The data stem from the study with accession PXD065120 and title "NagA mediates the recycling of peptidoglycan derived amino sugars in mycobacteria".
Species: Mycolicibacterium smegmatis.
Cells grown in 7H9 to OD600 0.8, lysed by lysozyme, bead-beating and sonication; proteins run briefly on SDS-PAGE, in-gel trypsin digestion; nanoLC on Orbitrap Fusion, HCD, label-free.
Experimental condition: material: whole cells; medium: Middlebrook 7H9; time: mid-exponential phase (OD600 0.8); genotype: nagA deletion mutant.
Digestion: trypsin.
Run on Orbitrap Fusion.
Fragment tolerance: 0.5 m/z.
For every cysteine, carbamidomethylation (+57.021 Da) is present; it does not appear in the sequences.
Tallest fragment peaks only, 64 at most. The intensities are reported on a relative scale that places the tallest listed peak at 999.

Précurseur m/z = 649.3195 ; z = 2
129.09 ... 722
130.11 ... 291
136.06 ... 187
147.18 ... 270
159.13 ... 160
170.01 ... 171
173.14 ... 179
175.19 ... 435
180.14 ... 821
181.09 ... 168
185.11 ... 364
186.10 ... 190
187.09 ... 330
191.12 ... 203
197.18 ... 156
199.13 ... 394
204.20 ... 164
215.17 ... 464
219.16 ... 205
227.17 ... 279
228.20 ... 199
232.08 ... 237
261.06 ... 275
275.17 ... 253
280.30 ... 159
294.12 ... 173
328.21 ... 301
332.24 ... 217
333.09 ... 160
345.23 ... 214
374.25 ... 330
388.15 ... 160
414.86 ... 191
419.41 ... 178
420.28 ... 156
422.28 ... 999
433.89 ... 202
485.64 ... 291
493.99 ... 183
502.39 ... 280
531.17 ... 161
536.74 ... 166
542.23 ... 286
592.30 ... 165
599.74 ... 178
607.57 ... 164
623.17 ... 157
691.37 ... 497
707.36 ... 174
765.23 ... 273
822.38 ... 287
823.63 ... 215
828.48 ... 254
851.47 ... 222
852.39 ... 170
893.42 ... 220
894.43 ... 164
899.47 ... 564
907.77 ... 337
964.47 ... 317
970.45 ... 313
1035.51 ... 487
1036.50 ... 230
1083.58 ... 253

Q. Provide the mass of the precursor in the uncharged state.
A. 1296.624 Da; that is (m/z − 1.00728) times 2.

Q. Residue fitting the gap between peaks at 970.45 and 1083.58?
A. With a residue mass of 113.08, leucine or isoleucine (L/I) matches the gap of 113.13.

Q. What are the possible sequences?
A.
1. DVLAAHCADLGR 99%

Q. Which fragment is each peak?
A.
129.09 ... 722 [n/a]
130.11 ... 291 [n/a]
136.06 ... 187 [n/a]
147.18 ... 270 [n/a]
159.13 ... 160 [n/a]
170.01 ... 171 [n/a]
173.14 ... 179 [n/a]
175.19 ... 435 [y1]
180.14 ... 821 [n/a]
181.09 ... 168 [n/a]
185.11 ... 364 [n/a]
186.10 ... 190 [n/a]
187.09 ... 330 [a2]
191.12 ... 203 [n/a]
197.18 ... 156 [b2-H2O]
199.13 ... 394 [n/a]
204.20 ... 164 [n/a]
215.17 ... 464 [b2]
219.16 ... 205 [n/a]
227.17 ... 279 [n/a]
228.20 ... 199 [n/a]
232.08 ... 237 [y2]
261.06 ... 275 [n/a]
275.17 ... 253 [n/a]
280.30 ... 159 [n/a]
294.12 ... 173 [n/a]
328.21 ... 301 [b3]
332.24 ... 217 [n/a]
333.09 ... 160 [n/a]
345.23 ... 214 [y3]
374.25 ... 330 [n/a]
388.15 ... 160 [n/a]
414.86 ... 191 [y7^2]
419.41 ... 178 [n/a]
420.28 ... 156 [n/a]
422.28 ... 999 [n/a]
433.89 ... 202 [n/a]
485.64 ... 291 [n/a]
493.99 ... 183 [n/a]
502.39 ... 280 [n/a]
531.17 ... 161 [n/a]
536.74 ... 166 [n/a]
542.23 ... 286 [n/a]
592.30 ... 165 [n/a]
599.74 ... 178 [n/a]
607.57 ... 164 [n/a]
623.17 ... 157 [n/a]
691.37 ... 497 [y6]
707.36 ... 174 [n/a]
765.23 ... 273 [n/a]
822.38 ... 287 [n/a]
823.63 ... 215 [n/a]
828.48 ... 254 [y7]
851.47 ... 222 [n/a]
852.39 ... 170 [n/a]
893.42 ... 220 [n/a]
894.43 ... 164 [n/a]
899.47 ... 564 [y8]
907.77 ... 337 [n/a]
964.47 ... 317 [n/a]
970.45 ... 313 [y9]
1035.51 ... 487 [n/a]
1036.50 ... 230 [n/a]
1083.58 ... 253 [y10]

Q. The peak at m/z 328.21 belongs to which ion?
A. mz=328.21; ion=b3; description=the first 3 residues (DVL), charge 1+

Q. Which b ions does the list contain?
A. b2 and b3.

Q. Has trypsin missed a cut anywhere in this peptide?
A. No site was missed.